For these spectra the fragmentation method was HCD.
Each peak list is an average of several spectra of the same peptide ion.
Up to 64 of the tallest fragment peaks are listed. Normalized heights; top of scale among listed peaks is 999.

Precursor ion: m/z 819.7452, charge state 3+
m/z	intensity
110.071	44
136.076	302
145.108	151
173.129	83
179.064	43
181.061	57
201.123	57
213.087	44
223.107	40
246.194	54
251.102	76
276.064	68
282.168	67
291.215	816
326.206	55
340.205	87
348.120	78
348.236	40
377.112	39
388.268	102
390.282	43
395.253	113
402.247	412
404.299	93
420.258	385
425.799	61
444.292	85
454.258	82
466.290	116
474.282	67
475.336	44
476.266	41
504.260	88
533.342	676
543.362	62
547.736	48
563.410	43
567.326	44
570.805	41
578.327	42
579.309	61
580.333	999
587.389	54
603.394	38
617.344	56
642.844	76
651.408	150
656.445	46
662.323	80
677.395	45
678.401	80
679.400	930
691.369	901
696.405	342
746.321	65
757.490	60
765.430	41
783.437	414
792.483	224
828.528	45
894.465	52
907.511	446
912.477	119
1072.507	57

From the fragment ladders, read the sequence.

The precursor at m/z 819.7452 with charge 3+ has a neutral mass of 2456.214 Da.

Start at 19.018 (water plus a proton) and follow the y series from the C-terminus:
y1 291.215: +272.197 = K(+144.10)
y2 420.258: +129.043 = E
y3 533.342: +113.084 = L/I
y4 696.405: +163.063 = Y
y5 783.437: +87.032 = S
y6 912.477: +129.040 = E
y ion 1072.507: +160.030 = a gap, perhaps C + G
MH+ - last y ion: 1384.71 = a gap, left open

The b series goes from the N-terminus, and its starting value is a proton (1.007):
b1 282.168: +281.161 = H with the terminal +144.10
b2 395.253: +113.085 = L/I
b3 466.290: +71.037 = A
b4 580.333: +114.043 = N
b5 679.400: +99.067 = V
b6 792.483: +113.083 = L/I
b7 907.511: +115.028 = D

From b 907.511, y 1072.507 and the neutral mass: 478.21 = a gap, left open

Reading, N- to C-terminus: [+144.1021]-HLANVLD(478.21 Da)(160.030 Da)ESYLEK[+144.1021] (unresolved stretches are given as masses). I and L are not distinguished.

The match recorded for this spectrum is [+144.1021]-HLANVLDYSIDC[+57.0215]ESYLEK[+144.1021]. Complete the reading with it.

478.21 Da is YSID, whose residues add up to 478.206.
160.030 Da is C[+57.0215], whose residues add up to 160.031.
Its calculated mass is 2456.214 Da, and the precursor gives 2456.214.

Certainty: 99%
Labelled peaks:
- 580.33: b_4
- 679.40: b_5
- 291.22: y_1
- 533.34: y_3
- 907.51: b_7
- 783.44: y_5
- 402.25: y_2-H2O
- 420.26: y_2
- 696.41: y_4
- 136.08: imm. Y
- 792.48: b_6
- 145.11: intact tag
- 651.41: a_5
- 912.48: y_6
- 466.29: b_3
- 395.25: b_2
- 340.21: b_5 2+
- 173.13: int. SI-CO
- 454.26: b_7 2+
- 678.40: y_4-H2O
- 251.10: int. YS
- 276.06: int. DC[+57.0215]
- 282.17: b_1
- 579.31: b_9 2+
- 201.12: int. SI
- 1072.51: y_7
- 894.47: y_6-H2O
- 110.07: imm. H
- 765.43: y_5-H2O
- 223.11: int. YS-CO
- 377.11: int. C[+57.0215]ES